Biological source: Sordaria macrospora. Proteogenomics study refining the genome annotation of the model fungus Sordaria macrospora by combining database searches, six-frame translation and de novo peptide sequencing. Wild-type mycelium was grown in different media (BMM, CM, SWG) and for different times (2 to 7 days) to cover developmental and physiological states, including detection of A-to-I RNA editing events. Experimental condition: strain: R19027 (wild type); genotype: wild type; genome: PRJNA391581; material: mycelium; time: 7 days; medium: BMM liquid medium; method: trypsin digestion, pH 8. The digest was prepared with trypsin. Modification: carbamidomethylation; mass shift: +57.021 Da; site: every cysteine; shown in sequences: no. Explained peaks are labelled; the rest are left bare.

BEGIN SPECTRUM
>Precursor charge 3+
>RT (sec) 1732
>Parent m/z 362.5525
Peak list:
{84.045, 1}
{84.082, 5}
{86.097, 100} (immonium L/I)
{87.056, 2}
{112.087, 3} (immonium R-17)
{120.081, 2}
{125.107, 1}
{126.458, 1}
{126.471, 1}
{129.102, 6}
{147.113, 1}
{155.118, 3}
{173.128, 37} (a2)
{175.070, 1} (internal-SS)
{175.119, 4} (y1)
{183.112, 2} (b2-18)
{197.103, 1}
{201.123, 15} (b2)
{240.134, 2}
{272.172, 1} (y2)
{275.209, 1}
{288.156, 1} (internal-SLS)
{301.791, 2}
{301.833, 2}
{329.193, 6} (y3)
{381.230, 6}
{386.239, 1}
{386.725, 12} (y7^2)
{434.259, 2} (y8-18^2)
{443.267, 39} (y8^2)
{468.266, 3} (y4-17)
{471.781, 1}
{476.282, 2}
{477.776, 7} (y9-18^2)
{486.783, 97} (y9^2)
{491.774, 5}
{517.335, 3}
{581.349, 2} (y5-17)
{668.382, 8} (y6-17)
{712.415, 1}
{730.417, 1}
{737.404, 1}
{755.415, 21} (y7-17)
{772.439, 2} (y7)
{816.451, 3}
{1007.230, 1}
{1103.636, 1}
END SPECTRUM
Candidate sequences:
1. LSLSSIRGPR, probability 99%
Elemental formula: C46H84N16O14 | Calculated mass: 1084.6353 Da | Precursor error: +0.3 ppm | Explained intensity: 86% | Stretches of unproven order: S4-R7